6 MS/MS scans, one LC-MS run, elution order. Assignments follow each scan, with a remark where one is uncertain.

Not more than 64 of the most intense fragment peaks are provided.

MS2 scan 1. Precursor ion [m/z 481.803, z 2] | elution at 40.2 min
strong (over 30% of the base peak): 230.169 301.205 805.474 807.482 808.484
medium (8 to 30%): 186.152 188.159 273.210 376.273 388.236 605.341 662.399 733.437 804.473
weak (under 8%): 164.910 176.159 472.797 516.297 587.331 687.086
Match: no peptide assigned

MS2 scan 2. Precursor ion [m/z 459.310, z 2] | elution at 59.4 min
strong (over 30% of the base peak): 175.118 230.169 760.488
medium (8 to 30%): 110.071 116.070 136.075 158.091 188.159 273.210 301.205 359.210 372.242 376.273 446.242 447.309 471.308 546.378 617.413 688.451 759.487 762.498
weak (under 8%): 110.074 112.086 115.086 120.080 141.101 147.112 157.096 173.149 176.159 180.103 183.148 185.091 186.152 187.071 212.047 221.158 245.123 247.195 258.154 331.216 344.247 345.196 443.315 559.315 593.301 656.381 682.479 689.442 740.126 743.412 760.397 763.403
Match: unidentified

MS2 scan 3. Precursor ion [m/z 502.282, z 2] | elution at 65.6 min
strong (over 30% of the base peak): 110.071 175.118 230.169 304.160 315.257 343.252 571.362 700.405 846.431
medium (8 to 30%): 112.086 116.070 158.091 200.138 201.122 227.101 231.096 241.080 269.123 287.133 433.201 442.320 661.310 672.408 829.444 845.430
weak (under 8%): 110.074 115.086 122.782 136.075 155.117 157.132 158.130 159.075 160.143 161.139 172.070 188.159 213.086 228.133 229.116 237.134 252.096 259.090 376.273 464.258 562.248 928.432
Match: unknown

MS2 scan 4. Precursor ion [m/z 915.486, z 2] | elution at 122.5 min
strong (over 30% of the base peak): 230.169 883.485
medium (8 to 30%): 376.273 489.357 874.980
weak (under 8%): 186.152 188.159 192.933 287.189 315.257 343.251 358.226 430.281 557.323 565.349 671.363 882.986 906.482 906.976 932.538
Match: none found

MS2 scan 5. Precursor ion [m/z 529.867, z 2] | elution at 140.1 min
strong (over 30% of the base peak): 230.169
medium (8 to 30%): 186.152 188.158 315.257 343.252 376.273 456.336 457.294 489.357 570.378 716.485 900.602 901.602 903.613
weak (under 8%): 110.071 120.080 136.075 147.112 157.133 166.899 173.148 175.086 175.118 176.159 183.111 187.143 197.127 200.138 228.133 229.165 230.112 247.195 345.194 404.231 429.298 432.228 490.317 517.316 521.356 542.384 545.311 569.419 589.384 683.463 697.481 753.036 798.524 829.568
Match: no confident match

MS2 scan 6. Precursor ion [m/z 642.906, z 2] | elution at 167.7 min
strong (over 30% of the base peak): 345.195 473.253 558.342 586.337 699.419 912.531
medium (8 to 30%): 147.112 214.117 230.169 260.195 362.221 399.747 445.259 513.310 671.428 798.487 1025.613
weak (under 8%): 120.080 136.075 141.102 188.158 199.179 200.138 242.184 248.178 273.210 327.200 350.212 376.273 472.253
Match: no peptide assigned

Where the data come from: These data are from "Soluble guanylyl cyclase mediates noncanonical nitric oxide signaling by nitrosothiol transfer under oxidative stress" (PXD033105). The study's record names Mus musculus and Rattus norvegicus. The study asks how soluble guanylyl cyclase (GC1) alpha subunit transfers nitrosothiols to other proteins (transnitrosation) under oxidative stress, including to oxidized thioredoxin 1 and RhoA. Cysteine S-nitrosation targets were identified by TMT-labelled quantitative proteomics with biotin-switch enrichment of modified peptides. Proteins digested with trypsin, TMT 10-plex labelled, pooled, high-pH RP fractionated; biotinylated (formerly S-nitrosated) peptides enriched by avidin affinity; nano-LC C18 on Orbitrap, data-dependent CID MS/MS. enzyme=trypsin. Recorded on Q Exactive HF.